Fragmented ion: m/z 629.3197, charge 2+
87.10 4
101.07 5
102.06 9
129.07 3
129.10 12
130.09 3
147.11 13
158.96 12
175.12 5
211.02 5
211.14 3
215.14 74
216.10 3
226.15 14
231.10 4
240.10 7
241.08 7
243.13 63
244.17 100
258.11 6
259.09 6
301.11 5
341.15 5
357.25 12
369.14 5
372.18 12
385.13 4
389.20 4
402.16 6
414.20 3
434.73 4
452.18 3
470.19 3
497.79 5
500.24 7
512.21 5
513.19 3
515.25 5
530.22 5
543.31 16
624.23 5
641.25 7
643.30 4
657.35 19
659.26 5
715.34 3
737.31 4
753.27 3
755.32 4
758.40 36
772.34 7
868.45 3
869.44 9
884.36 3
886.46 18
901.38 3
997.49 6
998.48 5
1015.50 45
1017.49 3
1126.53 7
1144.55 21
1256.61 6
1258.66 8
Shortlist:
#1 IEEQTNGEIPK (confidence 0.99)
Mods: none | Chemical formula: C53H88N14O21 | Explained intensity: 81% | Bond coverage: 10 of 10 | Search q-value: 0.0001 | From protein: 7,8-dihydro-6-hydroxymethylpterin dimethyltransferase (NCAV_1734, A0A2K5ATD6) | Residues: 316-326
Fragment ions: [(244.17, "y(2)"), (215.14, "a(2)"), (243.13, "b(2)"), (1015.50, "y(9)"), (758.40, "y(7)"), (1144.55, "y(10)"), (657.35, "y(6)"), (886.46, "y(8)"), (543.31, "y(5)"), (226.15, "y(2)-H2O"), (147.11, "y(1)"), (372.18, "b(3)"), (357.25, "y(3)"), (129.10, "y(1)-H2O"), (102.06, "Imm-E"), (869.44, "y(8)-NH3"), (240.10, "internal EQ-H2O"), (241.08, "internal EE-H2O"), (772.34, "b(7)"), (1126.53, "y(10)-H2O"), (259.09, "internal EE"), (402.16, "internal TNGE"), (258.11, "internal EQ"), (997.49, "y(9)-H2O"), (301.11, "internal NGE"), (101.07, "Imm-Q"), (998.48, "y(9)-NH3"), (755.32, "b(7)-NH3"), (231.10, "internal EE-CO"), (434.73, "y(8)-H2O 2+"), (414.20, "internal NGEI"), (901.38, "b(8)"), (130.09, "y(1)-NH3"), (211.14, "internal IP"), (868.45, "y(8)-H2O"), (216.10, "internal TN"), (884.36, "b(8)-NH3")]

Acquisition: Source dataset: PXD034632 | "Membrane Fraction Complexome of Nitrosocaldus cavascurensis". The sample was sourced from Candidatus Nitrosocaldus cavascurensis. The study investigates the subunit composition of the archaeal ammonia monooxygenase (AMO) complex using blue-native PAGE complexome profiling of membrane protein complexes. This dataset covers the thermophilic ammonia-oxidizing archaeon Nitrosocaldus cavascurensis, grown as a bioreactor batch culture; selected gel bands from one membrane preparation were analysed by mass spectrometry. Conditions of this sample: material: cell membrane fraction; medium: freshwater medium with 1 mM ammonium chloride and 1 mM pyruvate; setting: bioreactor batch culture at 68 °C, pH 7.0; extract: n-dodecyl-beta-D-maltoside solubilized membrane proteins, blue-native PAGE gel bands. Proteins were proteolysed with trypsin. Spectra were acquired on Q Exactive HF. These are deconvoluted peaks, so an ion of higher charge, the precursor included, can appear at its 1+ m/z.